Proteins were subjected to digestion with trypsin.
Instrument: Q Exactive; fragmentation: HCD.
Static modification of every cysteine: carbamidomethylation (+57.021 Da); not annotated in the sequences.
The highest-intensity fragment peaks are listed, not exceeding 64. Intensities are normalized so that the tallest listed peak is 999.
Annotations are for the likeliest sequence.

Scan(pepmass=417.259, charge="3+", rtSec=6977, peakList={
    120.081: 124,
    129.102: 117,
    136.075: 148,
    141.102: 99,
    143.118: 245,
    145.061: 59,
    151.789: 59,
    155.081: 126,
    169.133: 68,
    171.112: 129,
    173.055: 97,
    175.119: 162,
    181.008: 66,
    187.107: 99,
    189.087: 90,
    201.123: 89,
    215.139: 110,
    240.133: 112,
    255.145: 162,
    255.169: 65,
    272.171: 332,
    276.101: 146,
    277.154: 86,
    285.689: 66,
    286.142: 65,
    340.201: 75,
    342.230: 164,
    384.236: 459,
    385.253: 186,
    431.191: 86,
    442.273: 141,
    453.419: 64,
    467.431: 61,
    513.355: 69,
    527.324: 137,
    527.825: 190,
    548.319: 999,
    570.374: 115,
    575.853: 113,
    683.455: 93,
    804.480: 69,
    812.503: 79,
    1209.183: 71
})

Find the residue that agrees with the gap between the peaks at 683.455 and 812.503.
Subtraction gives 129.048, which matches the residue mass of glutamate (E) (129.043).

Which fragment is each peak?
a(2) = 169.13, y(1) = 175.12, y(2)-NH3 = 255.15, y(2) = 272.17, y(5)(2+) = 285.69, y(6)(2+) = 342.23, y(11)(3+) = 384.24, y(8)(2+) = 442.27, y(4) = 513.36, y(10)(2+) = 527.32, y(5) = 570.37, y(11)(2+) = 575.85, y(6) = 683.46, y(7) = 812.50

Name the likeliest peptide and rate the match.
VPGIAELGLKPR 98%